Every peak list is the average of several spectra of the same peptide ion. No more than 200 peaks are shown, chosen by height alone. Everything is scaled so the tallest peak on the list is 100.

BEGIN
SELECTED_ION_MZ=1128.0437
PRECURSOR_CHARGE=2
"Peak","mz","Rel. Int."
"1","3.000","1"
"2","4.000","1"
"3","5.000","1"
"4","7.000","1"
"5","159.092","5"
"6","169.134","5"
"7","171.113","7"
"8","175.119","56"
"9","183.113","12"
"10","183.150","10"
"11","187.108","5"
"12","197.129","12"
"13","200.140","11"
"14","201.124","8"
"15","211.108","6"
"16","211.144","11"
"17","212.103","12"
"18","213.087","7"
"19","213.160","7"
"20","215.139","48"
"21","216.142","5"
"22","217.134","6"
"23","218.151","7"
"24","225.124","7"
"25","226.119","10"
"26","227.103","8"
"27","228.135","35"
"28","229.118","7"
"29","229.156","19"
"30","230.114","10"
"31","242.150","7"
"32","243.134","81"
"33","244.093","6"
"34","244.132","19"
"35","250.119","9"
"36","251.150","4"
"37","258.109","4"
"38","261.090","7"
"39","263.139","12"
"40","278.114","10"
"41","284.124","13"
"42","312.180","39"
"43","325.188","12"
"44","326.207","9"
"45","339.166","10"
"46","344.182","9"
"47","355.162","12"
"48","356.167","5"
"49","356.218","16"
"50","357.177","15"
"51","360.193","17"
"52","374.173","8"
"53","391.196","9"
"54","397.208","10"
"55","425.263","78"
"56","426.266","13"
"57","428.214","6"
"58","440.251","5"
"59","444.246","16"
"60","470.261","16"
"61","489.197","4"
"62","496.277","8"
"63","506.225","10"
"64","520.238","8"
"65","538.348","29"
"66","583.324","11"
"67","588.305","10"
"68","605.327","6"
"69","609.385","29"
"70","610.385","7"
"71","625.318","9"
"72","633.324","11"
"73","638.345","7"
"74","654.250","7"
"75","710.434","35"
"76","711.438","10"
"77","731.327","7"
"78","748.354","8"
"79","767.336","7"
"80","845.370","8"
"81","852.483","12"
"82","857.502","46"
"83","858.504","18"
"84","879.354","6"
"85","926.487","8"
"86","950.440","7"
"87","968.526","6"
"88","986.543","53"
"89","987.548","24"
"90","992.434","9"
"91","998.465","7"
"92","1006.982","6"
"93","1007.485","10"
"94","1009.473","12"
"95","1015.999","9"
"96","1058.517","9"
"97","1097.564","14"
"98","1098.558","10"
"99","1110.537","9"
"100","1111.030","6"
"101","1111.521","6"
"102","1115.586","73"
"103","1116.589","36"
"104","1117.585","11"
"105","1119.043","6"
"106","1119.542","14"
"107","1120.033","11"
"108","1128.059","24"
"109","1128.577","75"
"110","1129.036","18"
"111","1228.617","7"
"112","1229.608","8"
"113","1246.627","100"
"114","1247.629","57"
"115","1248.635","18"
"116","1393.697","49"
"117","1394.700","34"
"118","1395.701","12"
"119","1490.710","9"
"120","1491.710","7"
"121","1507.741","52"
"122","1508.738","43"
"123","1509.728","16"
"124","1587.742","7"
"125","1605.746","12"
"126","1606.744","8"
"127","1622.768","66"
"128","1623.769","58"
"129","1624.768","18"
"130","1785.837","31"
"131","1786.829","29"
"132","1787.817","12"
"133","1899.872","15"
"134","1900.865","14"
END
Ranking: {"LELNYDNFMEEFTAILHR": "99%"}
Modifications: none; Molecular formula: C102H151N25O31S; Calculated monoisotopic mass: 2254.0729 Da; Share of listed intensity explained: 74%; Bond coverage: 16 of 17; Taxon: Escherichia coli
What each peak is: 175.119 = y1 | 200.140 = internal LN-CO | 215.139 = a2 | 216.142 = a2 iso1 | 225.124 = b2-H2O | 228.135 = internal LN | 243.134 = b2 | 250.119 = internal NY-CO | 251.150 = internal LH | 261.090 = internal ME | 278.114 = internal NY | 312.180 = y2 | 339.166 = internal ELN-H2O | 356.218 = b3 | 357.177 = internal ELN | 391.196 = internal LNY | 425.263 = y3 | 426.266 = y3 iso1 | 470.261 = b4 | 506.225 = internal LNYD | 520.238 = internal ELNY | 538.348 = y4 | 605.327 = a5 | 609.385 = y5 | 610.385 = y5 iso1 | 633.324 = b5 | 710.434 = y6 | 711.438 = y6 iso1 | 731.327 = b6-NH3 | 748.354 = b6 | 845.370 = b7-NH3 | 857.502 = y7 | 858.504 = y7 iso1 | 950.440 = y15^2+ | 968.526 = y8-H2O | 986.543 = y8 | 987.548 = y8 iso1 | 992.434 = b8-NH3 | 998.465 = y16-NH3^2+ | 1006.982 = y16^2+ | 1007.485 = y16^2+ iso1 | 1009.473 = b8 | 1115.586 = y9 | 1116.589 = y9 iso1 | 1117.585 = y9 iso2 | 1119.043 = parent-H2O^2+ | 1119.542 = parent-NH3^2+ | 1120.033 = parent-NH3^2+ iso1 | 1128.059 = parent^2+ | 1228.617 = y10-H2O | 1229.608 = y10-NH3 | 1246.627 = y10 | 1247.629 = y10 iso1 | 1248.635 = y10 iso2 | 1393.697 = y11 | 1394.700 = y11 iso1 | 1395.701 = y11 iso2 | 1490.710 = y12-NH3 | 1491.710 = y12-NH3 iso1 | 1507.741 = y12 | 1508.738 = y12 iso1 | 1509.728 = y12 iso2 | 1605.746 = y13-NH3 | 1606.744 = y13-NH3 iso1 | 1622.768 = y13 | 1623.769 = y13 iso1 | 1624.768 = y13 iso2 | 1785.837 = y14 | 1786.829 = y14 iso1 | 1787.817 = y14 iso2 | 1899.872 = y15 | 1900.865 = y15 iso1

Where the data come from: Organism of origin: Escherichia coli. Tandem mass spectra were obtained by HCD.